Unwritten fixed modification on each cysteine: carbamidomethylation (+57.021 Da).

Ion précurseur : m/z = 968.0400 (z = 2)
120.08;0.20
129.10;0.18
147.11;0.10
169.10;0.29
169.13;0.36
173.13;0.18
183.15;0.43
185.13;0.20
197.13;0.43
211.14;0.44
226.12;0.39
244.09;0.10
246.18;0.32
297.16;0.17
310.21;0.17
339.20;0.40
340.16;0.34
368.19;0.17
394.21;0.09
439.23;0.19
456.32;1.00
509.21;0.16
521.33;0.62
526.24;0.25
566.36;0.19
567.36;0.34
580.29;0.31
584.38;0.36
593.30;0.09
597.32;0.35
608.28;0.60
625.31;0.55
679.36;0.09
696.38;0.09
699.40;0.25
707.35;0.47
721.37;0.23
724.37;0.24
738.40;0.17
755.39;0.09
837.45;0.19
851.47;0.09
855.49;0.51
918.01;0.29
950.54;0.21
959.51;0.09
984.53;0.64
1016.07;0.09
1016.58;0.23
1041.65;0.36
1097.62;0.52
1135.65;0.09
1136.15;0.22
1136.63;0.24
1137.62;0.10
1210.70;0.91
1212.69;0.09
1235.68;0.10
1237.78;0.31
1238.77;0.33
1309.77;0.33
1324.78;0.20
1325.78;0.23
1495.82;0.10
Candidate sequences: {"VPAGNWVLIEGVDQPIVK as its M+1 isotope": "very likely"}
Calculated monoisotopic mass: 1933.0673 Da | Protein match: 116 kDa U5 small nuclear ribonucleoprotein component (EFTUD2, Q15029) | Organism: Homo sapiens | Measured neutral mass: 1934.065 Da (M+1 peak)
Ions assigned:
ion	m/z
y1	147.11
y2	246.18
y4	456.32
y5	584.38
y6	699.40
y8	855.49
y9	984.53
y10	1097.62
y11	1210.70
y12	1309.77
y17^2	918.01
b2	197.13
b5	439.23
b6	625.31
b7	724.37
b8	837.45
b9	950.54
b12	1235.68
y1-H2O	129.10
y5-NH3	567.36
b6-NH3	608.28
b7-NH3	707.35
a2	169.13
a6	597.32
a7	696.38
PA internal	169.10
PI-CO internal	183.15
PI internal	211.14
QP internal	226.12
DQ internal	244.09
PIV internal	310.21
QPI internal	339.20
PAGN internal	340.16
PAGNW internal	526.24

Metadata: The sample was obtained from Homo sapiens. Sample conditions: material: formalin-fixed paraffin-embedded tumor tissue; clinical group: diffuse large B-cell lymphoma; mixed: patient tumor and super-SILAC cell line standard; extract: tryptic peptides, strong anion exchange fractionation. The sample was digested using trypsin. MS/MS fragmentation: HCD.